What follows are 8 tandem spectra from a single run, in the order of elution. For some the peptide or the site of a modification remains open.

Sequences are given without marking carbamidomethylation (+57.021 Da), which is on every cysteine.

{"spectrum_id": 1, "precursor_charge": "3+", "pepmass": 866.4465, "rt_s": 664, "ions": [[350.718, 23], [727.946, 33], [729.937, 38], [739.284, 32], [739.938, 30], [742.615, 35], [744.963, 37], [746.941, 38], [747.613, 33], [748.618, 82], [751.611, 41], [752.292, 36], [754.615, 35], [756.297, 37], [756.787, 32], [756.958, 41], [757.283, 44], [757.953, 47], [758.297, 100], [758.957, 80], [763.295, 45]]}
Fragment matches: -
Shortlist: unassigned

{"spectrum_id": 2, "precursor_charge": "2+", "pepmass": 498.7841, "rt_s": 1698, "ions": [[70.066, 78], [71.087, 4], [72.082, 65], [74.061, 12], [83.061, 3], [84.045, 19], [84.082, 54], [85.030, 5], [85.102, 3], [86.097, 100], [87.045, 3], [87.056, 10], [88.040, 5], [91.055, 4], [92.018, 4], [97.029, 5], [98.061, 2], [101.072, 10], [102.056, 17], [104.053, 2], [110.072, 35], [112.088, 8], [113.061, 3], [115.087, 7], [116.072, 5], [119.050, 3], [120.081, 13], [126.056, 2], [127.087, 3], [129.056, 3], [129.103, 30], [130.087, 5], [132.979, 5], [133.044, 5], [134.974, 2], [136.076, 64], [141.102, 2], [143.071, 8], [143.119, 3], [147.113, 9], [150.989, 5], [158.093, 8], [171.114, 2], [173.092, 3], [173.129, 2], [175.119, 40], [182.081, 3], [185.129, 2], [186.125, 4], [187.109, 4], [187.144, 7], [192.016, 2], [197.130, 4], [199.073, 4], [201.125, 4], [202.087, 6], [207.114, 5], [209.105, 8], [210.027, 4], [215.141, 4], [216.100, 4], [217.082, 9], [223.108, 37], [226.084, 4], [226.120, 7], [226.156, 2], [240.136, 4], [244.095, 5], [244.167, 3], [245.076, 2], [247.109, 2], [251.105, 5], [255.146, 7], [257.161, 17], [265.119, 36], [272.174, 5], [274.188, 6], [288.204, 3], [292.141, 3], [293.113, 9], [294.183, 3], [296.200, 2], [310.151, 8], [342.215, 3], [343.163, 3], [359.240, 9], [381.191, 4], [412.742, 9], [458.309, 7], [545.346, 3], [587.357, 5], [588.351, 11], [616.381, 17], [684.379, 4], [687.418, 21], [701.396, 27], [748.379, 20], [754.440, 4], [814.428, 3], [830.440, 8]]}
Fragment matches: -
Shortlist: unidentified

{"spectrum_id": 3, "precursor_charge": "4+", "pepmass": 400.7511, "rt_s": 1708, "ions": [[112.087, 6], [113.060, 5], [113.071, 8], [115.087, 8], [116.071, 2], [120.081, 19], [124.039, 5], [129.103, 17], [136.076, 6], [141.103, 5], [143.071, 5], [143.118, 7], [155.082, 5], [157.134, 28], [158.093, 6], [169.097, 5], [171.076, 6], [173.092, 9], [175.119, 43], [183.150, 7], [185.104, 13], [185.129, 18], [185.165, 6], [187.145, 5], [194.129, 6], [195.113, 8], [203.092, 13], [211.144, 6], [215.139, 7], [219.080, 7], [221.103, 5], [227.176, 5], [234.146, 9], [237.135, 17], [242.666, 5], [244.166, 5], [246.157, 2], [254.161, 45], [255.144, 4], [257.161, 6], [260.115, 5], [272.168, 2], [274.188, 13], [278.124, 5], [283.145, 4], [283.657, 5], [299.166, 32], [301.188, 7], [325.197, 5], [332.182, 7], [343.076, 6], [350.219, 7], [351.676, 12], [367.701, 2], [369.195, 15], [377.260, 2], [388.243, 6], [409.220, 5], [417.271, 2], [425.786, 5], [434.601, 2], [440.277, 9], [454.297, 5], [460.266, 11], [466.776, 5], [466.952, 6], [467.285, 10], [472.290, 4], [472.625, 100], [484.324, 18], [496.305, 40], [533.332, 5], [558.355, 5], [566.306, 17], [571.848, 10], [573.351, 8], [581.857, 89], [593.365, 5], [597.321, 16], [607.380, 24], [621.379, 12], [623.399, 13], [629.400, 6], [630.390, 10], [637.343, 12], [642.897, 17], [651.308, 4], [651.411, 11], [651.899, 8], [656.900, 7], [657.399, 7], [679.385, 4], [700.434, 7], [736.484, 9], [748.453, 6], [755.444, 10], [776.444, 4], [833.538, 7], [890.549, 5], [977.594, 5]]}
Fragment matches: 175.119 [y1 +R] | 274.188 [y2 +V] | 484.324 [y4 +PI] | 242.666 [y4++] | 377.260 [y6++ +IR] | 425.786 [y7++ +P] | 454.297 [y8++ +G] | 533.332 [y10++ +AS] | 581.857 [y11++ +P] | 388.243 [y11+++] | 440.277 [y12+++ +R] | 472.625 [y13+++ +P] | 496.305 [y14+++ +A] | 185.129 [b2 +IA] | 158.093 [y1-NH3] | 257.161 [y2-NH3] | 623.399 [y5-NH3] | 736.484 [y6-NH3] | 833.538 [y7-NH3] | 417.271 [y7-NH3++] | 977.594 [y9-NH3] | 157.134 [a2] | 141.103 [int(AP-CO)] | 155.082 [int(GP)] | 169.097 [int(AP)] | 183.150 [int(PI-CO)] | 211.144 [int(PI)] | 254.161 [int(PR)] | 325.197 [int(APR)] | 566.306 [int(PRPASG)] | 112.087 [imm R-NH3]
Shortlist:
1. IAPRPASGPIRPIVR, probability 99%
Intensity explained: 49%
Taxon: Homo sapiens

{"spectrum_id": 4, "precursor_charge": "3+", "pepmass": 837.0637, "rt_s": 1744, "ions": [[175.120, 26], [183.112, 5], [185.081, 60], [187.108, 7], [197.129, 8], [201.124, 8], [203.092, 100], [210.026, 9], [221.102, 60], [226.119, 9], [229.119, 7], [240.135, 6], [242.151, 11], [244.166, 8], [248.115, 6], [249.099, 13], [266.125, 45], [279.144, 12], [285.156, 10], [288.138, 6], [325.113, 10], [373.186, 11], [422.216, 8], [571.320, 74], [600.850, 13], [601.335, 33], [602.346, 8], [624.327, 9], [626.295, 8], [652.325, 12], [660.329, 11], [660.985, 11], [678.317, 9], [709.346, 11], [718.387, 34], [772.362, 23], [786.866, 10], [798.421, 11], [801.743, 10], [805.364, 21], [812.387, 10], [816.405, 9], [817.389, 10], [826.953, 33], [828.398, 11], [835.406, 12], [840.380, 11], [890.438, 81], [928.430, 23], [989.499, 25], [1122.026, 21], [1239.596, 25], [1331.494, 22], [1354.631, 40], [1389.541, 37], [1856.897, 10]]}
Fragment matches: -
Shortlist: not identified

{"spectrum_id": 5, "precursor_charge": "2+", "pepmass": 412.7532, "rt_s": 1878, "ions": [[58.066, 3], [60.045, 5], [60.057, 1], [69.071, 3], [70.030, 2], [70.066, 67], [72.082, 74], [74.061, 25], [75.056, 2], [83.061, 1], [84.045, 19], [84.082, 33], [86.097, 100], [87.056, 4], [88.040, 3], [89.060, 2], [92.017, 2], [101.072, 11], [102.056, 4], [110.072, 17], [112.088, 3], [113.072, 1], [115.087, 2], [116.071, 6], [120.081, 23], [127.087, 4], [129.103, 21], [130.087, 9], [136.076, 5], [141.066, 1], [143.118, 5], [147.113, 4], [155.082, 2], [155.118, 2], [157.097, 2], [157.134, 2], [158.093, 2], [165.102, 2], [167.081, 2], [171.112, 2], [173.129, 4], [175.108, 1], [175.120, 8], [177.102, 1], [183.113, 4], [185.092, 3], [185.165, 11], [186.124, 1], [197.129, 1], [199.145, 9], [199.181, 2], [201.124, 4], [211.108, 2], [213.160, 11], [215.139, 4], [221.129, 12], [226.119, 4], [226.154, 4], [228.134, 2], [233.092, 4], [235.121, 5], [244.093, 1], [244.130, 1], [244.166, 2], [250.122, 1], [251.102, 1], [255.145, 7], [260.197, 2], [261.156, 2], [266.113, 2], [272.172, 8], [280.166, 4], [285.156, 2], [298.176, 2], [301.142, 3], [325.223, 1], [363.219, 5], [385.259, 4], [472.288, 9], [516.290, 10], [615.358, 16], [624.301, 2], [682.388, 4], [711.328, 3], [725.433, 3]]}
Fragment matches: -
Shortlist: unknown

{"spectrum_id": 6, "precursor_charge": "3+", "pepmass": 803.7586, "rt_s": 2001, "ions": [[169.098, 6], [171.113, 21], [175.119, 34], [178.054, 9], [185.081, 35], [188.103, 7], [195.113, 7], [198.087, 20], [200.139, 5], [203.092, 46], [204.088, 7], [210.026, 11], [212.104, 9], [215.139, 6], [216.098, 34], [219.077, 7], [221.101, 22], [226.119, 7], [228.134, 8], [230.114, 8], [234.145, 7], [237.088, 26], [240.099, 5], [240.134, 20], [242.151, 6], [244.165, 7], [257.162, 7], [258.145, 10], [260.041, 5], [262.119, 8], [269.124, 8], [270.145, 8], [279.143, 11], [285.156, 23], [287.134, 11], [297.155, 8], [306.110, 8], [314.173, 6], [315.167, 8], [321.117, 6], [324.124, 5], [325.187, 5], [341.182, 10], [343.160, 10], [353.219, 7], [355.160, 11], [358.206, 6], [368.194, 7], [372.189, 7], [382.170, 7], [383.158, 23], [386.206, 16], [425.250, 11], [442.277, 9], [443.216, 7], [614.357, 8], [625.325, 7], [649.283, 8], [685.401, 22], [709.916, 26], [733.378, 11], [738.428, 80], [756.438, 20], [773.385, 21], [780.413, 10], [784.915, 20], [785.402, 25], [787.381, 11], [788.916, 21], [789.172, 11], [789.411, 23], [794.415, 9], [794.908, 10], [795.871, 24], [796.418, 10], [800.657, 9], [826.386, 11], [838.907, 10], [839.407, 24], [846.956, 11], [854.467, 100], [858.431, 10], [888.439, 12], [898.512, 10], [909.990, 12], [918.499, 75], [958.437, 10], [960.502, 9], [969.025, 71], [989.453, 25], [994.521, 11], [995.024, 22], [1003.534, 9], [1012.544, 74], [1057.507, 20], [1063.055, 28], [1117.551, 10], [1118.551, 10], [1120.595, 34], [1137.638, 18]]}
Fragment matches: -
Shortlist: no reliable match
Several fragments fit a peptide of similar m/z: ATGGGLSSVGGGSSTIKYTTTSSSSR, charge 3, m/z 802.73; its peaks: 175.119 [y1] | 230.114 [b3] | 287.134 [b4] | 826.386 [y8] | 989.453 [y9] | 1117.551 [y10]

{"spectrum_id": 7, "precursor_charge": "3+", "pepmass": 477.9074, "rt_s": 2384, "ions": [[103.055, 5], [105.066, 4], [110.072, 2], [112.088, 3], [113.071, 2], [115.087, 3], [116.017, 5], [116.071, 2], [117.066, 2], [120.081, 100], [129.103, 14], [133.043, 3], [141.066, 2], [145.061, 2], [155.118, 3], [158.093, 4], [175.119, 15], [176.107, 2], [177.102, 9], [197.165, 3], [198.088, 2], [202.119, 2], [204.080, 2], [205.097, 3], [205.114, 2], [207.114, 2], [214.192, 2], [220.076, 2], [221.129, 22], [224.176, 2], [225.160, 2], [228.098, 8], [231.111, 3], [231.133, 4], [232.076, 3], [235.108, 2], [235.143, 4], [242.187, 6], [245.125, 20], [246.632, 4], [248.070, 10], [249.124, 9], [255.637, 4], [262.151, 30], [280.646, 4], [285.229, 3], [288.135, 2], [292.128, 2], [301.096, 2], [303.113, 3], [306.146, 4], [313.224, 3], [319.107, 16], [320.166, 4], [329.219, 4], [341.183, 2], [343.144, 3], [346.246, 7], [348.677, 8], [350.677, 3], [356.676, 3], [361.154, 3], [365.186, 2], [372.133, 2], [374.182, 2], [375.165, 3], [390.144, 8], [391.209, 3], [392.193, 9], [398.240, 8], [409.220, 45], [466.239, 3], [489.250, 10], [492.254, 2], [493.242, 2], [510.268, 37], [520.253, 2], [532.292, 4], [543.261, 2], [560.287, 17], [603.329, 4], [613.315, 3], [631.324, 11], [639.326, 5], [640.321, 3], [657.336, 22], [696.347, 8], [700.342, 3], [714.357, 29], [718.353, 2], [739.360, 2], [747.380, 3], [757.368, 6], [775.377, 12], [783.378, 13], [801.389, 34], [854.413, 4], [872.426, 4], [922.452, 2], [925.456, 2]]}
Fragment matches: -
Shortlist: unassigned

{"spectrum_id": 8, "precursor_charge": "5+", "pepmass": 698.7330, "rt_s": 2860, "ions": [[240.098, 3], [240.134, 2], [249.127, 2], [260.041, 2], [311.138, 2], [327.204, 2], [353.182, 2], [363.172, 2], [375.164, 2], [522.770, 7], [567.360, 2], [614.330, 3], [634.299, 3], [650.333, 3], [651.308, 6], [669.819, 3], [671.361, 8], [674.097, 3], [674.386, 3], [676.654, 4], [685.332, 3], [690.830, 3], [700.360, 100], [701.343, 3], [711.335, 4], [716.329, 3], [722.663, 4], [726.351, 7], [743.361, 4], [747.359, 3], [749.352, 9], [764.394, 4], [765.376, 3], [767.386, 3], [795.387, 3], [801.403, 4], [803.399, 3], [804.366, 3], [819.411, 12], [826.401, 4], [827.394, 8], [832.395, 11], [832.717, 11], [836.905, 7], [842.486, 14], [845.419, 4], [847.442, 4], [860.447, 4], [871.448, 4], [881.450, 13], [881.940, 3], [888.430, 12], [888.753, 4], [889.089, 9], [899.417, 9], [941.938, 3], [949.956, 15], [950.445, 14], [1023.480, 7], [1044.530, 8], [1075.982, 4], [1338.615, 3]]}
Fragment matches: -
Shortlist: no peptide assigned

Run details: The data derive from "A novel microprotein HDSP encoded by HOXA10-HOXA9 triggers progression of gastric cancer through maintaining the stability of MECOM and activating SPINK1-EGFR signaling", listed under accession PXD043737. Sample source (organism): Homo sapiens. The digest was prepared with trypsin. The instrument in this experiment was Q Exactive HF; ions were fragmented by HCD.